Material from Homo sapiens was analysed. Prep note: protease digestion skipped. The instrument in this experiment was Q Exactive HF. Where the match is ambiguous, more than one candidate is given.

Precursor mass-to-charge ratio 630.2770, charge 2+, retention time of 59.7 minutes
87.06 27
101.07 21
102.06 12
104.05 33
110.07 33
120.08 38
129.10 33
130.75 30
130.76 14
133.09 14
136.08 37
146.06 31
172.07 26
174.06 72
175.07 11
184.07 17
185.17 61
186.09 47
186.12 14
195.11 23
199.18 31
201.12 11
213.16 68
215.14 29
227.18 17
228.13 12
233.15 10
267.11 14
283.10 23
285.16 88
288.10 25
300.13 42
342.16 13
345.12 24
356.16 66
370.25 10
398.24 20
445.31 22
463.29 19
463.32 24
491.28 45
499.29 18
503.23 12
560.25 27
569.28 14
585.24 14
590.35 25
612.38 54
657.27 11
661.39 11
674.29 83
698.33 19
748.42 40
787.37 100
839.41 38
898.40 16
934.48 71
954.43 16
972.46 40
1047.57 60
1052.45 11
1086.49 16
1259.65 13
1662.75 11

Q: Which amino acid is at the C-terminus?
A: The residue is alanine (A).

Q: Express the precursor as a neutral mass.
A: M = (m/z − 1.00728) × 2 = 1258.539 Da.

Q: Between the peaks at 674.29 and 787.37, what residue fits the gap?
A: The separation is 113.08, consistent with leucine or isoleucine (L/I) at residue mass 113.08.

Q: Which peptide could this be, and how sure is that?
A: (+42.01)-MNGQLNGFHEA 99%

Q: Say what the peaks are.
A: y(3) +HEA = 356.16; y(4) +F = 503.23; y(5) +G = 560.25; y(6) +N = 674.29; y(7) +L = 787.37; y(9) +GQ = 972.46; y(10) +N = 1086.49; b(1) +(+42.01)-M = 174.06; b(2) +N = 288.10; b(3) +G = 345.12; y(8)-17 = 898.40; a(1) = 146.06; internal LNG = 285.16; internal NGQ = 300.13; internal GFH = 342.16; immonium N = 87.06; immonium Q = 101.07; immonium E = 102.06; immonium M = 104.05; immonium H = 110.07; immonium F = 120.08

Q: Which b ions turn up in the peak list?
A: b1, b2 and b3.

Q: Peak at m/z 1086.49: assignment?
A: The peak at m/z 1086.49 is the ion y(10), which here means the last 10 residues (NGQLNGFHEA), charge 1+.

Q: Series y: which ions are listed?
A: y3, y4, y5, y6, y7, y9 and y10.